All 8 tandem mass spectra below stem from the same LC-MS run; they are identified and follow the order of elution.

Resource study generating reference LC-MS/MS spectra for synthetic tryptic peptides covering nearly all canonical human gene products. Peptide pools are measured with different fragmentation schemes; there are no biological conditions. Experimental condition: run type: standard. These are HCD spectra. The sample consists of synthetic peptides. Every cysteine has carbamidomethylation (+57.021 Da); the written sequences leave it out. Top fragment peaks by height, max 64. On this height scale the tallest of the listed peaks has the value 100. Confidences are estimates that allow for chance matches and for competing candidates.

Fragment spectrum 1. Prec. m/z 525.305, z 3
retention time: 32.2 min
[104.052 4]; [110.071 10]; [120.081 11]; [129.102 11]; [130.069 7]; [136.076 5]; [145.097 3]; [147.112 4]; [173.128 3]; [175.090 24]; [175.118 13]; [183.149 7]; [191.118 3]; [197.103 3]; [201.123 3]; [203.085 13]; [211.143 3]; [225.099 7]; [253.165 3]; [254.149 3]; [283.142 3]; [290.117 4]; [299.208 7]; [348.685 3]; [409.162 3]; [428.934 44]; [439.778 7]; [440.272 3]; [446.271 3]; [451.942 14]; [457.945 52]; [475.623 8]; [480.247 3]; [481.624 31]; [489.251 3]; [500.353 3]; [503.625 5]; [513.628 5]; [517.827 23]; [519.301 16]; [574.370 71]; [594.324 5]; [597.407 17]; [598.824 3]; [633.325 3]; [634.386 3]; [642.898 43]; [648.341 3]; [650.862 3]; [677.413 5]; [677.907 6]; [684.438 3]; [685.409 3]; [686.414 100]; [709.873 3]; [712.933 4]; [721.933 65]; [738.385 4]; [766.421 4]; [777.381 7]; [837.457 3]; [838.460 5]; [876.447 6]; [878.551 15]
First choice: MASHLRPPSPLLVR (near certain, 99%)
Elemental formula: C70H120N22O17S; Neutral mass: 1572.893 Da
Fragment annotation:
[104.052 4] (imm. M); [110.071 10] (imm. H); [120.081 11] (?); [129.102 11] (?); [130.069 7] (?); [136.076 5] (?); [145.097 3] (?); [147.112 4] (?); [173.128 3] (?); [175.090 24] (a2); [175.118 13] (y1); [183.149 7] (int(PL-CO)); [191.118 3] (?); [197.103 3] (int(SH-CO)); [201.123 3] (?); [203.085 13] (b2); [211.143 3] (int(PL)); [225.099 7] (int(SH)); [253.165 3] (?); [254.149 3] (?); [283.142 3] (?); [290.117 4] (b3); [299.208 7] (y5++); [348.685 3] (b6++); [409.162 3] (b4-H2O); [428.934 44] (y11+++); [439.778 7] (y8++); [440.272 3] (?); [446.271 3] (?); [451.942 14] (?); [457.945 52] (y12+++); [475.623 8] (?); [480.247 3] (b9-H2O++); [481.624 31] (y13+++); [489.251 3] (b9++); [500.353 3] (y4); [503.625 5] (?); [513.628 5] (?); [517.827 23] (y9++); [519.301 16] (precursor-H2O+++); [574.370 71] (y10++); [594.324 5] (b11++); [597.407 17] (y5); [598.824 3] (?); [633.325 3] (?); [634.386 3] (y11-NH3++); [642.898 43] (y11++); [648.341 3] (?); [650.862 3] (b12++); [677.413 5] (y12-H2O++); [677.907 6] (y12-NH3++); [684.438 3] (y6); [685.409 3] (?); [686.414 100] (y12++); [709.873 3] (?); [712.933 4] (y13-H2O++); [721.933 65] (y13++); [738.385 4] (?); [766.421 4] (?); [777.381 7] (?); [837.457 3] (?); [838.460 5] (?); [876.447 6] (?); [878.551 15] (y8)

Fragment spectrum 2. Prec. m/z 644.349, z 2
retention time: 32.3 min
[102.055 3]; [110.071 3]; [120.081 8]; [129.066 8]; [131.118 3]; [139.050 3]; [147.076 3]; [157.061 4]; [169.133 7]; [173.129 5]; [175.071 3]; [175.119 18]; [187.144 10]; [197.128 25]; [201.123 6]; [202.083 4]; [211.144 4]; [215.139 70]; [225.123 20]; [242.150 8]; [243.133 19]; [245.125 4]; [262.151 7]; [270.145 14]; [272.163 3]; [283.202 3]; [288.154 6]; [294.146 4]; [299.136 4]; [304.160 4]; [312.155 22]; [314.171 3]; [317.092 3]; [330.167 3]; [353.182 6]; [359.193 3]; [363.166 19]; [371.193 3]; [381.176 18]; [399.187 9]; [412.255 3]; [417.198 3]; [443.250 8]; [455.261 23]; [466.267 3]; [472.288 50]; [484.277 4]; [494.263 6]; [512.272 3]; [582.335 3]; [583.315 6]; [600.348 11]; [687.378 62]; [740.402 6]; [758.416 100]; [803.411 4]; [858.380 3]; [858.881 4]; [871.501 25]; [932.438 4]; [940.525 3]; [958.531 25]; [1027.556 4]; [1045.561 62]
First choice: ELSSLASQPLSR (near certain, 99%)
Elemental formula: C54H94N16O20; Neutral mass: 1286.683 Da
Fragment annotation:
[102.055 3] (a1); [110.071 3] (?); [120.081 8] (?); [129.066 8] (?); [131.118 3] (?); [139.050 3] (?); [147.076 3] (int(SS-CO)); [157.061 4] (int(SS-H2O)); [169.133 7] (?); [173.129 5] (int(LS-CO)); [175.071 3] (int(SS)); [175.119 18] (y1); [187.144 10] (?); [197.128 25] (?); [201.123 6] (int(LS)); [202.083 4] (?); [211.144 4] (int(PL)); [215.139 70] (a2); [225.123 20] (b2-H2O); [242.150 8] (?); [243.133 19] (b2); [245.125 4] (y2-NH3); [262.151 7] (y2); [270.145 14] (int(LSS-H2O)); [272.163 3] (int(SLA)); [283.202 3] (?); [288.154 6] (int(LSS)); [294.146 4] (?); [299.136 4] (?); [304.160 4] (?); [312.155 22] (b3-H2O); [314.171 3] (?); [317.092 3] (?); [330.167 3] (b3); [353.182 6] (?); [359.193 3] (int(SSLA)); [363.166 19] (?); [371.193 3] (?); [381.176 18] (?); [399.187 9] (b4-H2O); [412.255 3] (?); [417.198 3] (b4); [443.250 8] (?); [455.261 23] (y4-NH3); [466.267 3] (?); [472.288 50] (y4); [484.277 4] (?); [494.263 6] (?); [512.272 3] (b5-H2O); [582.335 3] (y5-H2O); [583.315 6] (b6-H2O); [600.348 11] (y5); [687.378 62] (y6); [740.402 6] (y7-H2O); [758.416 100] (y7); [803.411 4] (?); [858.380 3] (?); [858.881 4] (?); [871.501 25] (y8); [932.438 4] (?); [940.525 3] (y9-H2O); [958.531 25] (y9); [1027.556 4] (y10-H2O); [1045.561 62] (y10)

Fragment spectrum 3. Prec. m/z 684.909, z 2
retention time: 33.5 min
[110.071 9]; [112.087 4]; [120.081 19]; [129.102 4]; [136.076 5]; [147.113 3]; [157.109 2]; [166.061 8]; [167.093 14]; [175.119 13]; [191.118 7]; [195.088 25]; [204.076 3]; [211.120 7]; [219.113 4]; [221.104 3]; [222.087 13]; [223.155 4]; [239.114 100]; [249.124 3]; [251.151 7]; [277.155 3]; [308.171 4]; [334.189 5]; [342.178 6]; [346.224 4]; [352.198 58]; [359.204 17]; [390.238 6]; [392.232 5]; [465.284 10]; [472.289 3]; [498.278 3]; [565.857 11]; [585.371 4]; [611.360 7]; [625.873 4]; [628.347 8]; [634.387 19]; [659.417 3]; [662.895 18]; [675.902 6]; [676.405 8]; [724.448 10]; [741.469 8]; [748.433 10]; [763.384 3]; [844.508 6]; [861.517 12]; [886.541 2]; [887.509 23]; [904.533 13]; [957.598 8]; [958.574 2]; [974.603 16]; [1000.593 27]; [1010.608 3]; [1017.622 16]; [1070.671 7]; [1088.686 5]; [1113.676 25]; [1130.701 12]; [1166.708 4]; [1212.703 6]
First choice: THLLYILRPSR (near certain, 99%)
Elemental formula: C63H105N19O15; Neutral mass: 1367.803 Da
Fragment annotation:
[110.071 9] (imm. H); [112.087 4] (imm. R-NH3); [120.081 19] (?); [129.102 4] (?); [136.076 5] (imm. Y); [147.113 3] (?); [157.109 2] (y1-H2O); [166.061 8] (?); [167.093 14] (?); [175.119 13] (y1); [191.118 7] (?); [195.088 25] (?); [204.076 3] (?); [211.120 7] (a2); [219.113 4] (?); [221.104 3] (b2-H2O); [222.087 13] (?); [223.155 4] (int(HL-CO)); [239.114 100] (b2); [249.124 3] (?); [251.151 7] (int(HL)); [277.155 3] (int(LY)); [308.171 4] (?); [334.189 5] (b3-H2O); [342.178 6] (y3-NH3); [346.224 4] (?); [352.198 58] (b3); [359.204 17] (y3); [390.238 6] (int(LLY)); [392.232 5] (?); [465.284 10] (b4); [472.289 3] (?); [498.278 3] (y4-NH3); [565.857 11] (y9++); [585.371 4] (?); [611.360 7] (y5-NH3); [625.873 4] (y10-NH3++); [628.347 8] (b5); [634.387 19] (y10++); [659.417 3] (?); [662.895 18] (?); [675.902 6] (precursor-H2O++); [676.405 8] (precursor-NH3++); [724.448 10] (y6-NH3); [741.469 8] (y6); [748.433 10] (?); [763.384 3] (?); [844.508 6] (?); [861.517 12] (?); [886.541 2] (?); [887.509 23] (y7-NH3); [904.533 13] (y7); [957.598 8] (?); [958.574 2] (?); [974.603 16] (?); [1000.593 27] (y8-NH3); [1010.608 3] (b8); [1017.622 16] (y8); [1070.671 7] (?); [1088.686 5] (?); [1113.676 25] (y9-NH3); [1130.701 12] (y9); [1166.708 4] (?); [1212.703 6] (?)

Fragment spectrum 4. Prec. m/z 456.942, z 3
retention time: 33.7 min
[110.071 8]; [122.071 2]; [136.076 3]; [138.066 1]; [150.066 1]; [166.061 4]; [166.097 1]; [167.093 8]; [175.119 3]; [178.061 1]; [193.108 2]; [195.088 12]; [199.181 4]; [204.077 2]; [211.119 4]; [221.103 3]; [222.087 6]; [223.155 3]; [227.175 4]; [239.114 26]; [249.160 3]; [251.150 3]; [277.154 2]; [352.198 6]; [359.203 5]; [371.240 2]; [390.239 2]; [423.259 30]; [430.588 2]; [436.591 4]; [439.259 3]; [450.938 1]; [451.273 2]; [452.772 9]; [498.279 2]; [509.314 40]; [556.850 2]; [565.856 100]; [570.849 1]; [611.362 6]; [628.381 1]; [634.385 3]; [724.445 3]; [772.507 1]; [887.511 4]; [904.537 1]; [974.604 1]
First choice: THLLYILRPSR (near certain, 99%)
Elemental formula: C63H105N19O15; Neutral mass: 1367.804 Da
Fragment annotation:
[110.071 8] (imm. H); [122.071 2] (?); [136.076 3] (imm. Y); [138.066 1] (?); [150.066 1] (?); [166.061 4] (?); [166.097 1] (?); [167.093 8] (?); [175.119 3] (y1); [178.061 1] (?); [193.108 2] (?); [195.088 12] (?); [199.181 4] (int(LL-CO)); [204.077 2] (?); [211.119 4] (a2); [221.103 3] (b2-H2O); [222.087 6] (?); [223.155 3] (int(HL-CO)); [227.175 4] (int(LL)); [239.114 26] (b2); [249.160 3] (int(LY-CO)); [251.150 3] (int(HL)); [277.154 2] (int(LY)); [352.198 6] (b3); [359.203 5] (y3); [371.240 2] (y6++); [390.239 2] (int(LLY)); [423.259 30] (y10+++); [430.588 2] (?); [436.591 4] (?); [439.259 3] (?); [450.938 1] (precursor-H2O+++); [451.273 2] (precursor-H2O+++ isotope); [452.772 9] (y7++); [498.279 2] (y4-NH3); [509.314 40] (y8++); [556.850 2] (y9-H2O++); [565.856 100] (y9++); [570.849 1] (?); [611.362 6] (y5-NH3); [628.381 1] (?); [634.385 3] (y10++); [724.445 3] (y6-NH3); [772.507 1] (?); [887.511 4] (y7-NH3); [904.537 1] (y7); [974.604 1] (?)

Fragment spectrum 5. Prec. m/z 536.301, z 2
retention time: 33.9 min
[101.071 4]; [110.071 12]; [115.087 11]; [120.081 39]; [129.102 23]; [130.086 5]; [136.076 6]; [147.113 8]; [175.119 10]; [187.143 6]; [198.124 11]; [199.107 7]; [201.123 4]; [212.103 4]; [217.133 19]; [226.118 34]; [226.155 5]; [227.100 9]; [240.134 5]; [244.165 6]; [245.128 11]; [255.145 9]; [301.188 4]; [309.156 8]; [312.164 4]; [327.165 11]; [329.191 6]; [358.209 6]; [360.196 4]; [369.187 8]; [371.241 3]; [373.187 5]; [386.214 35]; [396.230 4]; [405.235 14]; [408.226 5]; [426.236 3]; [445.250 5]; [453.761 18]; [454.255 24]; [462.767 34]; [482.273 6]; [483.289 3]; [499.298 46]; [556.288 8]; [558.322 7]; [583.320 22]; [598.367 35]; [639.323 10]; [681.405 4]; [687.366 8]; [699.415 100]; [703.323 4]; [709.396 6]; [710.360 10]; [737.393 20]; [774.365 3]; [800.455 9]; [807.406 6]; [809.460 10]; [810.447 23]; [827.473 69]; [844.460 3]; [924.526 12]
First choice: FPQTVLGGPR (near certain, 99%)
Elemental formula: C49H78N14O13; Neutral mass: 1070.587 Da
Fragment annotation:
[101.071 4] (imm. Q); [110.071 12] (?); [115.087 11] (?); [120.081 39] (imm. F); [129.102 23] (?); [130.086 5] (?); [136.076 6] (?); [147.113 8] (?); [175.119 10] (y1); [187.143 6] (?); [198.124 11] (int(PQ-CO)); [199.107 7] (?); [201.123 4] (int(TV)); [212.103 4] (int(GGP)); [217.133 19] (a2); [226.118 34] (int(PQ)); [226.155 5] (?); [227.100 9] (?); [240.134 5] (?); [244.165 6] (?); [245.128 11] (b2); [255.145 9] (y2-NH3); [301.188 4] (?); [309.156 8] (int(PQT-H2O)); [312.164 4] (y3-NH3); [327.165 11] (int(PQT)); [329.191 6] (y3); [358.209 6] (?); [360.196 4] (?); [369.187 8] (y4-NH3); [371.241 3] (?); [373.187 5] (b3); [386.214 35] (y4); [396.230 4] (?); [405.235 14] (y8-H2O++); [408.226 5] (?); [426.236 3] (int(PQTV)); [445.250 5] (?); [453.761 18] (y9-H2O++); [454.255 24] (y9-NH3++); [462.767 34] (y9++); [482.273 6] (y5-NH3); [483.289 3] (?); [499.298 46] (y5); [556.288 8] (?); [558.322 7] (?); [583.320 22] (?); [598.367 35] (y6); [639.323 10] (?); [681.405 4] (y7-H2O); [687.366 8] (?); [699.415 100] (y7); [703.323 4] (?); [709.396 6] (?); [710.360 10] (?); [737.393 20] (?); [774.365 3] (?); [800.455 9] (?); [807.406 6] (?); [809.460 10] (y8-H2O); [810.447 23] (y8-NH3); [827.473 69] (y8); [844.460 3] (?); [924.526 12] (y9)

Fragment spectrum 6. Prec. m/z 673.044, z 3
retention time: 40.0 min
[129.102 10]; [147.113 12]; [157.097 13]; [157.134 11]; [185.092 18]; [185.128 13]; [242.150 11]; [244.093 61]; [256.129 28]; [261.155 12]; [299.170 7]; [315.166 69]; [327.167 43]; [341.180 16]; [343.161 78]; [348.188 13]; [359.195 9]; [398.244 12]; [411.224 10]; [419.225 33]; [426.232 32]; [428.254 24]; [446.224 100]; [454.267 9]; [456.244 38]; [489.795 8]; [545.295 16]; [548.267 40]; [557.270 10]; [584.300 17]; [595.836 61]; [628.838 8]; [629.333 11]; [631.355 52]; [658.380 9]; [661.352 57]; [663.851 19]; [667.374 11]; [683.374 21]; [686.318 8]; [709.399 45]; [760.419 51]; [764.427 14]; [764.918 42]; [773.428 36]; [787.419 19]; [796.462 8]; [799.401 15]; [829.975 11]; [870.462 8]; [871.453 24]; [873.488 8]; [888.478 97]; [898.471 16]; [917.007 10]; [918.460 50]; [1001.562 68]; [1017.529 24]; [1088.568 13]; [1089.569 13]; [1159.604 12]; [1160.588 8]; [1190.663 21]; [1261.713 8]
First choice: ALSSIQGVAPDGANVHLIVR (very likely, 90%)
Elemental formula: C88H149N27O27; Neutral mass: 2016.110 Da
Fragment annotation:
[129.102 10] (?); [147.113 12] (?); [157.097 13] (?); [157.134 11] (a2); [185.092 18] (?); [185.128 13] (b2); [242.150 11] (?); [244.093 61] (?); [256.129 28] (?); [261.155 12] (?); [299.170 7] (int(IQG)); [315.166 69] (?); [327.167 43] (?); [341.180 16] (b4-H2O); [343.161 78] (?); [348.188 13] (?); [359.195 9] (b4); [398.244 12] (?); [411.224 10] (?); [419.225 33] (?); [426.232 32] (?); [428.254 24] (?); [446.224 100] (?); [454.267 9] (b5-H2O); [456.244 38] (?); [489.795 8] (y9++); [545.295 16] (?); [548.267 40] (?); [557.270 10] (?); [584.300 17] (?); [595.836 61] (y11++); [628.838 8] (?); [629.333 11] (?); [631.355 52] (y12++); [658.380 9] (?); [661.352 57] (?); [663.851 19] (?); [667.374 11] (precursor-NH3+++); [683.374 21] (?); [686.318 8] (?); [709.399 45] (y14++); [760.419 51] (?); [764.427 14] (y15-H2O++); [764.918 42] (y15-NH3++); [773.428 36] (y15++); [787.419 19] (?); [796.462 8] (?); [799.401 15] (?); [829.975 11] (y16++); [870.462 8] (?); [871.453 24] (?); [873.488 8] (y17++); [888.478 97] (?); [898.471 16] (?); [917.007 10] (y18++); [918.460 50] (?); [1001.562 68] (?); [1017.529 24] (?); [1088.568 13] (?); [1089.569 13] (?); [1159.604 12] (?); [1160.588 8] (?); [1190.663 21] (y11); [1261.713 8] (y12)
Looks chimeric with: AGDVIQVLEASNK (2+), giving y1 147.113, b3 244.093, y2 261.155, b4 343.161, y3 348.188, y4 419.225, b5 456.244, y5 548.267, b6 584.300, y6 661.352, b7 683.374, y7 760.419, b8 796.462, y8 888.478, y9 1001.562

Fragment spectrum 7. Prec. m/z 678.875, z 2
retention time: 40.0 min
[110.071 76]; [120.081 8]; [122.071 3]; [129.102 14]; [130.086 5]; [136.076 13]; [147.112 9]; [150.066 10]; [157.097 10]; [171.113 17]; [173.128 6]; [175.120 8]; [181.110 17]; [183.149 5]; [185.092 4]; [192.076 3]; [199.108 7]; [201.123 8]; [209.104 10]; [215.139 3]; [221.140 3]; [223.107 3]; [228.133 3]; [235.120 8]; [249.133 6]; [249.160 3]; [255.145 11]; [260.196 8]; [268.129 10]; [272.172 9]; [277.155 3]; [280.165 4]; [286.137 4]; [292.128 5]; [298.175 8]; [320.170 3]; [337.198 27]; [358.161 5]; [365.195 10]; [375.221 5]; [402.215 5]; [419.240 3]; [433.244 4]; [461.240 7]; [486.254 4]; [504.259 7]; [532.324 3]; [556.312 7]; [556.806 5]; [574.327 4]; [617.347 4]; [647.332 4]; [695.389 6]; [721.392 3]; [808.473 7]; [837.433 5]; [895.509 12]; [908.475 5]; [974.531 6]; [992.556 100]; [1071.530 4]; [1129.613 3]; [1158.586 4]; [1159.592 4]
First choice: GVAHPSLYLFPR (near certain, 99%)
Elemental formula: C65H97N17O15; Neutral mass: 1355.735 Da
Fragment annotation:
[110.071 76] (imm. H); [120.081 8] (imm. F); [122.071 3] (?); [129.102 14] (a2); [130.086 5] (?); [136.076 13] (imm. Y); [147.112 9] (?); [150.066 10] (?); [157.097 10] (b2); [171.113 17] (int(VA)); [173.128 6] (int(SL-CO)); [175.120 8] (y1); [181.110 17] (int(AH-CO)); [183.149 5] (?); [185.092 4] (int(PS)); [192.076 3] (?); [199.108 7] (?); [201.123 8] (int(SL)); [209.104 10] (int(AH)); [215.139 3] (?); [221.140 3] (?); [223.107 3] (?); [228.133 3] (b3); [235.120 8] (int(HP)); [249.133 6] (?); [249.160 3] (int(LY-CO)); [255.145 11] (y2-NH3); [260.196 8] (?); [268.129 10] (?); [272.172 9] (y2); [277.155 3] (int(LY)); [280.165 4] (int(PSL-H2O)); [286.137 4] (?); [292.128 5] (?); [298.175 8] (int(PSL)); [320.170 3] (?); [337.198 27] (a4); [358.161 5] (?); [365.195 10] (b4); [375.221 5] (?); [402.215 5] (y3-NH3); [419.240 3] (y3); [433.244 4] (?); [461.240 7] (int(PSLY)); [486.254 4] (?); [504.259 7] (?); [532.324 3] (y4); [556.312 7] (y9-H2O++); [556.806 5] (?); [574.327 4] (int(PSLYL)); [617.347 4] (?); [647.332 4] (?); [695.389 6] (y5); [721.392 3] (int(PSLYLF)); [808.473 7] (y6); [837.433 5] (?); [895.509 12] (y7); [908.475 5] (?); [974.531 6] (?); [992.556 100] (y8); [1071.530 4] (?); [1129.613 3] (y9); [1158.586 4] (?); [1159.592 4] (?)

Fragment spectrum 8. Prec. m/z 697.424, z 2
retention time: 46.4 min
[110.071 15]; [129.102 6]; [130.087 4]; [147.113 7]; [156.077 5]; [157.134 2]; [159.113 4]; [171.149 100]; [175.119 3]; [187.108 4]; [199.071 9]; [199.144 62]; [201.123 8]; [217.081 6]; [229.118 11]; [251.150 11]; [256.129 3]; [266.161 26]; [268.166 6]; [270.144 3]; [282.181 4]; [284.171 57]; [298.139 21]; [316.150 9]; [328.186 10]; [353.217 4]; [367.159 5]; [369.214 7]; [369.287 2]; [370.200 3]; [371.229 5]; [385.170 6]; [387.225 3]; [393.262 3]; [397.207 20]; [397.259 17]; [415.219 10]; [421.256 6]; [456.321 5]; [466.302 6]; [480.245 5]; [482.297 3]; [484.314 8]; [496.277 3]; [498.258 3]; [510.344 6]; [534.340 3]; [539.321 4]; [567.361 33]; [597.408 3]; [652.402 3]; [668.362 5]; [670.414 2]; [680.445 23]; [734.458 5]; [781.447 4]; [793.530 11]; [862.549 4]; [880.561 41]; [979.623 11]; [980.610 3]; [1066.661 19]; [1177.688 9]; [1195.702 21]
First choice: VVESVSLLGLIHK (near certain, 99%)
Elemental formula: C64H112N16O18; Neutral mass: 1392.833 Da
Fragment annotation:
[110.071 15] (imm. H); [129.102 6] (y1-H2O); [130.087 4] (y1-NH3); [147.113 7] (y1); [156.077 5] (?); [157.134 2] (?); [159.113 4] (int(SV-CO)); [171.149 100] (a2); [175.119 3] (?); [187.108 4] (int(SV)); [199.071 9] (int(ES-H2O)); [199.144 62] (b2); [201.123 8] (int(SL)); [217.081 6] (int(ES)); [229.118 11] (int(VE)); [251.150 11] (int(IH)); [256.129 3] (?); [266.161 26] (y2-H2O); [268.166 6] (?); [270.144 3] (?); [282.181 4] (?); [284.171 57] (y2); [298.139 21] (int(VES-H2O)); [316.150 9] (int(VES)); [328.186 10] (b3); [353.217 4] (?); [367.159 5] (?); [369.214 7] (?); [369.287 2] (?); [370.200 3] (?); [371.229 5] (int(SLLG)); [385.170 6] (?); [387.225 3] (a4); [393.262 3] (?); [397.207 20] (b4-H2O); [397.259 17] (y3); [415.219 10] (b4); [421.256 6] (int(GLIH)); [456.321 5] (?); [466.302 6] (?); [480.245 5] (?); [482.297 3] (?); [484.314 8] (?); [496.277 3] (b5-H2O); [498.258 3] (?); [510.344 6] (y4); [534.340 3] (?); [539.321 4] (?); [567.361 33] (y5); [597.408 3] (?); [652.402 3] (?); [668.362 5] (?); [670.414 2] (?); [680.445 23] (y6); [734.458 5] (?); [781.447 4] (?); [793.530 11] (y7); [862.549 4] (y8-H2O); [880.561 41] (y8); [979.623 11] (y9); [980.610 3] (?); [1066.661 19] (y10); [1177.688 9] (y11-H2O); [1195.702 21] (y11)